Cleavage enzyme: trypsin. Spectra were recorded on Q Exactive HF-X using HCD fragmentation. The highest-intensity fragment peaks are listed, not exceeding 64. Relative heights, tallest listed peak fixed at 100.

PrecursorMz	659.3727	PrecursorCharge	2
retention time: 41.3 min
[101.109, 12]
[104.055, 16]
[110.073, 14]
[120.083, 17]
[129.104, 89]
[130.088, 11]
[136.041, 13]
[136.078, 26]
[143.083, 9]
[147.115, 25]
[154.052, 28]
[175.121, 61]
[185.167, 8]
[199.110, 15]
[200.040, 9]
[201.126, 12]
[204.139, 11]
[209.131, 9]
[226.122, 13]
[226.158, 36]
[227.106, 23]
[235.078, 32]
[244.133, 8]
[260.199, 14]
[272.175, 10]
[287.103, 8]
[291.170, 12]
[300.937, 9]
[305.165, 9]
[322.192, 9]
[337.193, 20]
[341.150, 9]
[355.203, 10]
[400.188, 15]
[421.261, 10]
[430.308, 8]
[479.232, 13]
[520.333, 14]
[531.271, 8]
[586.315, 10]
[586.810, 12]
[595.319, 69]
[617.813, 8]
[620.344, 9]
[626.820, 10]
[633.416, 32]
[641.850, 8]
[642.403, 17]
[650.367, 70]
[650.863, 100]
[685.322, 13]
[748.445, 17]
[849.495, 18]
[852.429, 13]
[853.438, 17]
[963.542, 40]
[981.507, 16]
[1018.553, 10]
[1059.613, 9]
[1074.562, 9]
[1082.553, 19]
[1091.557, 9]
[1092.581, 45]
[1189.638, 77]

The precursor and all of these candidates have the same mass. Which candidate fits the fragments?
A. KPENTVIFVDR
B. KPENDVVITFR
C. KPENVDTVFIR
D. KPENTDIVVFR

The answer is D, KPENTDIVVFR. The b and y ion matches total 9 for A, 9 for B, 8 for C and 14 for D.

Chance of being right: 99%
What each peak is:
101.11,a1
120.08,immonium F
175.12,y1
199.11,int(PE-CO)
209.13,b2-NH3
226.16,b2
227.11,int(PE)
305.17,y2-NH3
322.19,y2
337.19,b3-H2O
341.15,int(PEN)
355.20,b3
421.26,y3
520.33,y4
586.32,y10-H2O++
586.81,y10-NH3++
595.32,y10++
633.42,y5
650.37,parent-H2O++
650.86,parent-NH3++
685.32,b6
748.45,y6
849.50,y7
963.54,y8
1092.58,y9
1189.64,y10